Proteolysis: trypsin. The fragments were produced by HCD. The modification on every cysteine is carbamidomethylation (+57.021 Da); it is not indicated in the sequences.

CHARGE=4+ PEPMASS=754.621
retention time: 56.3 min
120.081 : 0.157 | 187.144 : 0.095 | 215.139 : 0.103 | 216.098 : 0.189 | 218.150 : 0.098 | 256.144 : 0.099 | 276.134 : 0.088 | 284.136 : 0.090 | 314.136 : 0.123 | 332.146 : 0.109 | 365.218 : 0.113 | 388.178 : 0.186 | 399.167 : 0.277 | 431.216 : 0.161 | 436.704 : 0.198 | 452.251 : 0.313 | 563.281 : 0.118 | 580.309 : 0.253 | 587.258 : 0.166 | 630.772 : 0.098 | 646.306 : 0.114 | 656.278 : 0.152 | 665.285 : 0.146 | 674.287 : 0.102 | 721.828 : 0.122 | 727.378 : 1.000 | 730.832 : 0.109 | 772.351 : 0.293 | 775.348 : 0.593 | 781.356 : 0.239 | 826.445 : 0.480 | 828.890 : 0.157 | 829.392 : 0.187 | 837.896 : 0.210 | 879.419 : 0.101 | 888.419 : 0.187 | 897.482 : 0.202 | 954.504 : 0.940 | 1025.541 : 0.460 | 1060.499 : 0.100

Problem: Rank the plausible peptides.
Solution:
- GHHVSQEPWN(+0.98)SSITLTSQAGAVFQSFAK (very strong, 99%)

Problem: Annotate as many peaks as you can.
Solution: 218.150 = y2; 365.218 = y3; 452.251 = y4; 580.309 = y5; 727.378 = y6; 826.445 = y7; 897.482 = y8; 954.504 = y9; 1025.541 = y10; 332.146 = b3; 431.216 = b4; 646.306 = b6; 775.348 = b7; 388.178 = b7^2+; 436.704 = b8^2+; 587.258 = b10^2+; 630.772 = b11^2+; 674.287 = b12^2+; 730.832 = b13^2+; 781.356 = b14^2+; 837.896 = b15^2+; 888.419 = b16^2+; 563.281 = y5-NH3; 314.136 = b3-H2O; 665.285 = b12-H2O^2+; 721.828 = b13-H2O^2+; 772.351 = b14-H2O^2+; 828.890 = b15-H2O^2+; 879.419 = b16-H2O^2+; 187.144 = int(IT-CO); 215.139 = int(IT); 216.098 = int(SQ); 276.134 = int(FQ); 399.167 = int(PWN(+0.98)); 120.081 = F immonium; 829.392 = b15-H2O^2+ 13C

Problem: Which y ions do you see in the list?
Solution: y2, y3, y4, y5, y6, y7, y8, y9 and y10.